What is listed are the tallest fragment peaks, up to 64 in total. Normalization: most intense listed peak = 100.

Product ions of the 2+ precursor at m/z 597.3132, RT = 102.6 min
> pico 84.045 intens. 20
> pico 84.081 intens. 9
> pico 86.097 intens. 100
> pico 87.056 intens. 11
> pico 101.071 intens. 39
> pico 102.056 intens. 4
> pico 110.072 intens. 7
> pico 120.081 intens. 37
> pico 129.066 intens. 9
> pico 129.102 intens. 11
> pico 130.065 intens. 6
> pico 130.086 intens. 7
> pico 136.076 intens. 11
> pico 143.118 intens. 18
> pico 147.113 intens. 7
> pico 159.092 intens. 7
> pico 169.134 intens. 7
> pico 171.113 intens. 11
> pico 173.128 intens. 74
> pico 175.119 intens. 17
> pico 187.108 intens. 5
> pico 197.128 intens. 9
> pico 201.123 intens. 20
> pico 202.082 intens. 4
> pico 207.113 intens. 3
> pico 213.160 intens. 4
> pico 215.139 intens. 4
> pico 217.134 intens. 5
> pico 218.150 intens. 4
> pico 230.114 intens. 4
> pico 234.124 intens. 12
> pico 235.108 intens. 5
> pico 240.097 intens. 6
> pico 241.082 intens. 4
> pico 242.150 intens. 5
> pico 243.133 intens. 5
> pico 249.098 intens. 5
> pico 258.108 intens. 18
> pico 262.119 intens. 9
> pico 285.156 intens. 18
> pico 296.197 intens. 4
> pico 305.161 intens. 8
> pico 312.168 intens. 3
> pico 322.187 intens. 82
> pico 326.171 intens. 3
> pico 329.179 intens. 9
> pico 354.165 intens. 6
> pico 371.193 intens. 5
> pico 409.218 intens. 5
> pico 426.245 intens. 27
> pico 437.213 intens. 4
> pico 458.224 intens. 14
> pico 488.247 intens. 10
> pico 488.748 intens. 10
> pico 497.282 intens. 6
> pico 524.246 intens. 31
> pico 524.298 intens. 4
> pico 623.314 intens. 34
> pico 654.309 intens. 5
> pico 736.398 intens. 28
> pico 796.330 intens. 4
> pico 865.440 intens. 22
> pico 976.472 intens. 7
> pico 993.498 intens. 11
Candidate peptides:
- SLQEIVSDFR (0.99)
Modifications: none; Calculated monoisotopic mass: 1192.6088 Da; Error: +2.5 ppm; Intensity explained: 71%; Cleavages seen: 8 of 9; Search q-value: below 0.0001; Order not fixed by the main ion series: S1-L2
Peak annotations:
86.097  L/I immonium
322.187  y2
173.128  a2
101.071  Q immonium
120.081  F immonium
623.314  y5
524.246  y4
736.398  y6
865.440  y7
84.045  E-H2O immonium
201.123  b2
258.108  int QE
175.119  y1
458.224  b4
993.498  y8
488.748  y8-H2O^2+ isotope
488.247  y8-H2O^2+
329.179  b3
305.161  y2-NH3
976.472  y8-NH3
240.097  int QE-H2O
243.133  int EI
242.150  int LQ
371.193  int LQE
187.108  int VS
230.114  int QE-CO
215.139  int EI-CO
213.160  int IV
437.213  y3
102.056  E immonium

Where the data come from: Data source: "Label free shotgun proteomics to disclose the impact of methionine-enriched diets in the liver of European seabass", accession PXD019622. The sample was sourced from Dicentrarchus labrax. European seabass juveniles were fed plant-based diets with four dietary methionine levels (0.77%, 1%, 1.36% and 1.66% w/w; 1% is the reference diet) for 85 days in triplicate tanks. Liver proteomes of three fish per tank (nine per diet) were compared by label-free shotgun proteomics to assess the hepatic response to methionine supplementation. Liver protein extracted in urea/thiourea/CHAPS, 2-D cleanup, SP3 preparation, Trypsin/LysC digestion; nanoLC on 50 cm C18 EASY-Spray column coupled to Q Exactive, positive DDA top-10 HCD; TOP3 precursor-intensity label-free quantification. Conditions of this sample: material: liver; time: 85 days of feeding. The digestion used trypsin. The instrument used was Q Exactive.